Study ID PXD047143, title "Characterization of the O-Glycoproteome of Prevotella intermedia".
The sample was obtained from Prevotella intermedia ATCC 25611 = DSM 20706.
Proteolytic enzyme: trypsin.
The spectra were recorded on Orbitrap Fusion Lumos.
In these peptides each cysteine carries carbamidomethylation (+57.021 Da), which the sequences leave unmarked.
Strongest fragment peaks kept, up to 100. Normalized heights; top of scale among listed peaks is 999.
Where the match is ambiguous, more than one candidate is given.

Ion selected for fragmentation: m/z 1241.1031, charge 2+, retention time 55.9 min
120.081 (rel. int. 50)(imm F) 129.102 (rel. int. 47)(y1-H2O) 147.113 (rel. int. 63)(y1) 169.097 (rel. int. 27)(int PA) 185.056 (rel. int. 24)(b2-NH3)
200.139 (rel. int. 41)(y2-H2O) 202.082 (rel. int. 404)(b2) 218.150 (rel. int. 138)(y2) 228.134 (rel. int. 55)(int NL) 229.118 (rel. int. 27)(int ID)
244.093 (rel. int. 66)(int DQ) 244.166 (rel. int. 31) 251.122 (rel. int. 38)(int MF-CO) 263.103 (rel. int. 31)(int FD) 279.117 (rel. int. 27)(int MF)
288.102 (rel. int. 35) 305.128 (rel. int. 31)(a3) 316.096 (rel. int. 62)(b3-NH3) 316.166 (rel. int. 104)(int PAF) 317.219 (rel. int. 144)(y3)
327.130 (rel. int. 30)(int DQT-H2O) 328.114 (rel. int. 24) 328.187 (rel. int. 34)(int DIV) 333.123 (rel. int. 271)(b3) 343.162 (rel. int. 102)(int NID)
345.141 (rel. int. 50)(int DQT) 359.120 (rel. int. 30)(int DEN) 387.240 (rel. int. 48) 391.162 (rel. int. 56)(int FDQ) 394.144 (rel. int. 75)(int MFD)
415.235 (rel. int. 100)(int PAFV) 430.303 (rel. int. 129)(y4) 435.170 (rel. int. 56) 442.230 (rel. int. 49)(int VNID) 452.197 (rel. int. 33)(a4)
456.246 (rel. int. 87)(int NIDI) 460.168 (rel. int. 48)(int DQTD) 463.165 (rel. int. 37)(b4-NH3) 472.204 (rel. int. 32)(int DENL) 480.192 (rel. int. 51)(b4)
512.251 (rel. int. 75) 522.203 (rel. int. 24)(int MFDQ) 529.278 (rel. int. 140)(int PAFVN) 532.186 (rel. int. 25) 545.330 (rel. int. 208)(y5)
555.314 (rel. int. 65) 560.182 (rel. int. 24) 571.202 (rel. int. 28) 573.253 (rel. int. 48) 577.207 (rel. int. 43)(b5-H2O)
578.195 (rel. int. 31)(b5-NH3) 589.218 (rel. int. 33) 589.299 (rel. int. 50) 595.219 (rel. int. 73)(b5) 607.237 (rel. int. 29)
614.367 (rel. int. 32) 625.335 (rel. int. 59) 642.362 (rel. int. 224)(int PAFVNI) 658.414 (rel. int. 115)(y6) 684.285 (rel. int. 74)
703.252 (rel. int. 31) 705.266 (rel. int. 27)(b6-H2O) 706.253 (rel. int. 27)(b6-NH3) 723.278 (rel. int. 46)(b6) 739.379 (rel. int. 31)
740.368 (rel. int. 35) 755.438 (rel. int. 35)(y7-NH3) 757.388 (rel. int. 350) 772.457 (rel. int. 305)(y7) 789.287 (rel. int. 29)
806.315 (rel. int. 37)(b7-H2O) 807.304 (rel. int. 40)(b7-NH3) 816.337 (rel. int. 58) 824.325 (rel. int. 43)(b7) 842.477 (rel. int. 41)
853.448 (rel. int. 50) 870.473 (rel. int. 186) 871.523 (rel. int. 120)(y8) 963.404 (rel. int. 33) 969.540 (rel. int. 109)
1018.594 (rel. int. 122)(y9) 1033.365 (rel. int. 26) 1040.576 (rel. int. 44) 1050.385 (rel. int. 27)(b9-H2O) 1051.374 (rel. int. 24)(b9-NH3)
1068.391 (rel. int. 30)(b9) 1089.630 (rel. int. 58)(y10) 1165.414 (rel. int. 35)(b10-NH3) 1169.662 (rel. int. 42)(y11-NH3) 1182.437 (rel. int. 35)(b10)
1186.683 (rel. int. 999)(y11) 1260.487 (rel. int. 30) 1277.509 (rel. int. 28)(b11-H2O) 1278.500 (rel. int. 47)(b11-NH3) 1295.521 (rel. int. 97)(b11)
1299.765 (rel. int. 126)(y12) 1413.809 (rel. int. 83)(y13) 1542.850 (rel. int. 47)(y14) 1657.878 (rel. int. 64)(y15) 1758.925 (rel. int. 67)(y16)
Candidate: SNMFDQTDENLPAFVNIDIVAK, probability 99%
PTMs: none; Calculated mass: 2480.1893 Da; Precursor mass error: +0.9 ppm; Backbone bonds with an ion: 20 of 21; Specificity: one end was not made by the enzyme; Stretches of unproven order: S1-N2